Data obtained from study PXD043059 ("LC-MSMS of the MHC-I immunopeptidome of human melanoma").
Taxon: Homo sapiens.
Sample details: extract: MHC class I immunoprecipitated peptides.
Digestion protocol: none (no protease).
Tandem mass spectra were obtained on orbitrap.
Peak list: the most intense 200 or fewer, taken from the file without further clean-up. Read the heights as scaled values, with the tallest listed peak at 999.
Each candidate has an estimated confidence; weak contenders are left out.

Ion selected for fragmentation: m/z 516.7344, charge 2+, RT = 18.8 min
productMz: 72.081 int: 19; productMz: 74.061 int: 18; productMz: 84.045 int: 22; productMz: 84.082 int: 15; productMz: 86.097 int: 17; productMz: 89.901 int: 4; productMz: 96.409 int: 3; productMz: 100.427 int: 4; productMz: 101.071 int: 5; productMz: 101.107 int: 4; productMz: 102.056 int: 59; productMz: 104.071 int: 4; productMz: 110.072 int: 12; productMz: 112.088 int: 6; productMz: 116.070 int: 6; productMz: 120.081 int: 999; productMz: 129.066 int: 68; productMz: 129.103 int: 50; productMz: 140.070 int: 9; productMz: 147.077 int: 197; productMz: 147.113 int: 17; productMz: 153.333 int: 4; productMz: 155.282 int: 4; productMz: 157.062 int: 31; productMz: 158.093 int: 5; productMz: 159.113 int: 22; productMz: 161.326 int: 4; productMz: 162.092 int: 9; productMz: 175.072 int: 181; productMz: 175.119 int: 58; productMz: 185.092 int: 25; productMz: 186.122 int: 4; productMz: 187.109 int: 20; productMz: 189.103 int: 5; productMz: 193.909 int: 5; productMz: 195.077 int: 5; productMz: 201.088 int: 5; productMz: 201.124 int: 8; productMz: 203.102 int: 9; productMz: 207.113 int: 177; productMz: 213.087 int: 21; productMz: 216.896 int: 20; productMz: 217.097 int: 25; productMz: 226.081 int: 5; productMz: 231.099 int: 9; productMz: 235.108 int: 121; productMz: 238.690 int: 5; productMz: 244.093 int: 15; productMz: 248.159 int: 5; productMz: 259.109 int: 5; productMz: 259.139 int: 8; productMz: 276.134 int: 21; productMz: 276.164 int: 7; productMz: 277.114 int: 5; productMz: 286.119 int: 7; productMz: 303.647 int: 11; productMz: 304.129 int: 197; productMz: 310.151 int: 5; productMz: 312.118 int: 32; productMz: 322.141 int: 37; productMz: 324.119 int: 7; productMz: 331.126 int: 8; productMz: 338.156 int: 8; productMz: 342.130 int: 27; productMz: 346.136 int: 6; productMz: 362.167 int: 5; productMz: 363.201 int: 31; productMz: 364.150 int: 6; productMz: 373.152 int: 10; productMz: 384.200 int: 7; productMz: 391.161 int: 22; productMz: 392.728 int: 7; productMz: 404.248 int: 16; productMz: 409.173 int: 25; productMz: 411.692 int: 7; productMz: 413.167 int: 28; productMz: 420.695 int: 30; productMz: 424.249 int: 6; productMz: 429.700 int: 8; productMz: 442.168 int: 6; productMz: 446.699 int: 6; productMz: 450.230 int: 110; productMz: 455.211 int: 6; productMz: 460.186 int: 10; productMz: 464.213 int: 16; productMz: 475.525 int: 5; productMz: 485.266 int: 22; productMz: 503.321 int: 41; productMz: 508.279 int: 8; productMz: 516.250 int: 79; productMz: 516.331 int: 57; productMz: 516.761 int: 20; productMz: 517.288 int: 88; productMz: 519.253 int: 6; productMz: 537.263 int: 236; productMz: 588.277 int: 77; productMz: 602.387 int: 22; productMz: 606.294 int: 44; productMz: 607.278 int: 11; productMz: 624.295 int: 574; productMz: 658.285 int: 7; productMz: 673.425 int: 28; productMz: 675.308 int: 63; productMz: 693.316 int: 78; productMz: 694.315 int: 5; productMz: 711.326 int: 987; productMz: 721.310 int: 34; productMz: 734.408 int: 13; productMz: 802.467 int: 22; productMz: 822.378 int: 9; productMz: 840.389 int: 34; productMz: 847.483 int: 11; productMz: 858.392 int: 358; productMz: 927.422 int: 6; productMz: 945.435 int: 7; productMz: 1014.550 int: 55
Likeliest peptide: SSFSSSSSTR, 99%
Modifications: none
Formula: C40H65N13O19
Theoretical neutral mass: 1031.4520 Da
Error: +2.2 ppm
Share of listed intensity explained: 76%
Bonds covered: 9 of 9
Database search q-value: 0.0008
Precursor neutral mass: 1031.454 Da
Residues the ladder does not order: none
Annotated peaks: 175.119 (y1 +R); 276.164 (y2 +T); 363.201 (y3 +S); 450.230 (y4 +S); 537.263 (y5 +S); 624.295 (y6 +S); 711.326 (y7 +S); 858.392 (y8 +F); 429.700 (y8++); 945.435 (y9 +S); 175.072 (b2 +SS); 322.141 (b3 +F); 409.173 (b4 +S); 158.093 (y1-NH3); 259.139 (y2-NH3); 519.253 (y5-H2O); 303.647 (y6-H2O++); 693.316 (y7-H2O); 840.389 (y8-H2O); 420.695 (y8-H2O++); 927.422 (y9-H2O); 464.213 (y9-H2O++); 157.062 (b2-H2O); 304.129 (b3-H2O); 391.161 (b4-H2O); 147.077 (a2); 207.113 (int SF-CO); 217.097 (int SF-H2O); 235.108 (int SF); 74.061 (imm T); 112.088 (imm R-NH3); 120.081 (imm F); 694.315 (y7-H2O isotope)